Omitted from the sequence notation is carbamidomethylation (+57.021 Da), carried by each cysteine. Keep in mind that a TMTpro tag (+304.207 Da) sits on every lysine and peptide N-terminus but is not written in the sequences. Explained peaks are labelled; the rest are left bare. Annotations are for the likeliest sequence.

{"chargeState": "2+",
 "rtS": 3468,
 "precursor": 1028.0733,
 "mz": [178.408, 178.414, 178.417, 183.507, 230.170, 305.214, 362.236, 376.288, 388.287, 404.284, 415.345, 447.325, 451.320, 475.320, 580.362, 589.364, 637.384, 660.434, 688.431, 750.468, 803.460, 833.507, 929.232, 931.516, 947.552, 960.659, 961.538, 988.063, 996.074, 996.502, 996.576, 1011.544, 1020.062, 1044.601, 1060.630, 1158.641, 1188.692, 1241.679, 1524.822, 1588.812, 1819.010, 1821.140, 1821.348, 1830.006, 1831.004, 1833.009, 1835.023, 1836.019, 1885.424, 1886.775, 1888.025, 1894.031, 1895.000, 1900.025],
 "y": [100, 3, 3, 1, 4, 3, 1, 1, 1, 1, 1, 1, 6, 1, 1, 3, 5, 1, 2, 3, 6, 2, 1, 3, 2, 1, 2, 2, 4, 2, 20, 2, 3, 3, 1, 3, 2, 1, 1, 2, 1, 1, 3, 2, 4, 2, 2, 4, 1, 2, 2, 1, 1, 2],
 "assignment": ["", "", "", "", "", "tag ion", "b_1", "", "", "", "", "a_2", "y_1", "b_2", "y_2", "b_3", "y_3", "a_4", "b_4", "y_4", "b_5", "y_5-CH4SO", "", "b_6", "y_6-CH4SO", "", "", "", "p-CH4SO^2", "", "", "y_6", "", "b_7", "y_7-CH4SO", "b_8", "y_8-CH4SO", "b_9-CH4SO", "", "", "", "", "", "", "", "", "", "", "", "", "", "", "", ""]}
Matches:
#1 GLNVDQLNM[Oxidation]LGEK: high, 99%
Modifications: oxidation on M9; Chemical formula: C76[13C]14H153N19[15N]4O28S; Precursor mass error: -0.3 ppm; Intensity explained: 24%; Source protein: Signal transducer and activator of transcription 1-alpha/beta (STAT1, P42224); Position in protein: 513-525; Species: Homo sapiens

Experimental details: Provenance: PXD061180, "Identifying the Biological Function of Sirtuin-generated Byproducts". Source organism: Homo sapiens. Sample details: strain: HCT116; material: cell lysate; extract: soluble fraction after 48-58 °C heat gradient; multiplexed treatments: water control, O-acetyl-ADP-ribose, ADP-ribose, nicotinamide, NAD, AMP (1 mM each). Proteins were subjected to digestion with trypsin. Fragmentation: HCD; instrument: Orbitrap Fusion Lumos.